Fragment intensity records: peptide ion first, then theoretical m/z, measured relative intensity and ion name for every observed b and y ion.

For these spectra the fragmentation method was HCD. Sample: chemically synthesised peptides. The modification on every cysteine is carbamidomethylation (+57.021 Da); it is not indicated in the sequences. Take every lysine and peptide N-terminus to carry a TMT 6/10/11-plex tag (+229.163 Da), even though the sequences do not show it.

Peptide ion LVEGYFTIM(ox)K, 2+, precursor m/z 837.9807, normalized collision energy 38
343.254: 100 (b1)
442.323: 58 (b2)
376.276: 56 (y1)
571.365: 46 (b3)
791.450: 29 (b5)
628.387: 28 (b4)
938.518: 19 (b6)
1039.566: 18 (b7)
1152.650: 9 (b8)
737.443: 4 (y4)
884.511: 4 (y5)
1104.596: 3 (y7)

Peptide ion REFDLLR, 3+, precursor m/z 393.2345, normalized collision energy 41
389.208: 100 (b4 2+)
175.119: 67 (y1)
401.287: 39 (y3)
516.314: 23 (y4)
288.203: 20 (y2)
258.161: 17 (b2 2+)
193.639: 14 (b1 2+)
777.409: 9 (b4)
663.382: 8 (y5)
792.425: 7 (y6)
331.695: 6 (b3 2+)
386.271: 5 (b1)

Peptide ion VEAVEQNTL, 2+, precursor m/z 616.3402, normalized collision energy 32
628.387: 100 (b4)
757.429: 71 (b5)
529.318: 49 (b3)
885.488: 45 (b6)
233.150: 19 (y2)
999.531: 18 (b7)
458.281: 11 (b2)
329.239: 6 (b1)
132.102: 4 (y1)
347.193: 2 (y3)

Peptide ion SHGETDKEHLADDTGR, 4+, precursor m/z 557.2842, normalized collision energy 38
671.854: 100 (b8 2+)
634.279: 87 (y6)
493.925: 64 (b9 3+)
333.188: 52 (y3)
448.238: 43 (b8 3+)
747.363: 35 (y7)
563.242: 31 (y5)
607.333: 21 (b7 2+)
740.383: 19 (b9 2+)
405.224: 18 (b7 3+)
320.666: 17 (b4 2+)
531.619: 16 (b10 3+)
631.983: 12 (b13 3+)
856.400: 12 (b6)
227.634: 11 (b2 2+)
428.704: 11 (b6 2+)
442.715: 10 (y8 2+)
454.261: 10 (b2)
175.119: 9 (y1)
256.145: 9 (b3 2+)
555.298: 9 (b11 3+)
640.325: 9 (b4)
741.373: 8 (b5)
593.641: 7 (b12 3+)
457.579: 6 (y10 3+)
884.422: 6 (y8)
317.202: 5 (b1)
371.190: 5 (b5 2+)
511.283: 5 (b3)
685.865: 5 (y10 2+)
529.604: 4 (y12 3+)
637.312: 4 (y15 3+)
684.673: 4 (b15 3+)
793.902: 4 (y12 2+)
591.625: 3 (y14 3+)
743.378: 3 (y11 2+)
886.934: 3 (y14 2+)
232.140: 2 (y2)
374.185: 2 (y7 2+)
858.424: 2 (y13 2+)

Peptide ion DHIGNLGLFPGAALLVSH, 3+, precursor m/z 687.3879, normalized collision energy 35
468.759: 100 (b7 2+)
383.706: 51 (b5 2+)
156.077: 26 (y1)
482.256: 26 (b2)
243.109: 21 (y2)
440.248: 16 (b6 2+)
455.261: 13 (y4)
864.494: 13 (y9)
432.751: 12 (y9 2+)
525.301: 11 (b8 2+)
936.510: 11 (b7)
342.177: 9 (y3)
595.340: 9 (b3)
766.405: 8 (b5)
345.197: 7 (b1)
326.684: 6 (b4 2+)
568.345: 5 (y5)
1049.594: 5 (b8)
652.362: 4 (b4)
710.420: 4 (y7)
639.382: 3 (y6)
879.489: 3 (b6)
1196.662: 3 (b9)
241.632: 2 (b2 2+)
506.285: 2 (y10 2+)
1011.562: 2 (y10)
228.134: 1 (y4 2+)
598.835: 1 (b9 2+)

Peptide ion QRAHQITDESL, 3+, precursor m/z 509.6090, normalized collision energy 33
590.325: 100 (b8 2+)
654.847: 69 (b9 2+)
132.102: 43 (y1)
219.134: 31 (y2)
698.363: 27 (b10 2+)
425.746: 22 (b5 2+)
482.288: 21 (b6 2+)
532.812: 12 (b7 2+)
361.717: 7 (b4 2+)
722.426: 2 (b4)
110.071: 1 (imm H)
514.330: 1 (b2)
850.484: 1 (b5)

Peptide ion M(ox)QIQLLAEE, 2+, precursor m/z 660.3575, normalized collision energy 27
859.491: 100 (b5)
972.575: 69 (b6)
746.407: 63 (b4)
1043.612: 53 (b7)
148.060: 15 (y1)
618.348: 15 (b3)
277.103: 13 (y2)
1172.655: 9 (b8)
348.140: 8 (y3)
461.224: 7 (y4)

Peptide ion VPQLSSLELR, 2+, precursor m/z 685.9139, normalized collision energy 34
329.239: 100 (b1)
1042.589: 71 (y9)
288.203: 35 (y2)
175.119: 14 (y1)
1083.625: 10 (b8)
521.798: 7 (y9 2+)
704.394: 5 (y6)
554.350: 4 (b3)
817.478: 4 (y7)
667.434: 3 (b4)
841.498: 3 (b6)
754.466: 2 (b5)
945.536: 2 (y8)
954.582: 2 (b7)
1196.709: 2 (b9)
617.362: 1 (y5)

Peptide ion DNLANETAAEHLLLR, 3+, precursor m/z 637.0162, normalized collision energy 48
459.240: 100 (b2)
572.324: 62 (b3)
175.119: 35 (y1)
345.197: 34 (b1)
643.361: 33 (b4)
514.371: 17 (y4)
757.404: 17 (b5)
401.287: 15 (y3)
651.430: 14 (y5)
288.203: 8 (y2)
326.219: 6 (y5 2+)
851.510: 5 (y7)
886.447: 4 (b6)
922.547: 4 (y8)
780.473: 3 (y6)
1023.595: 2 (y9)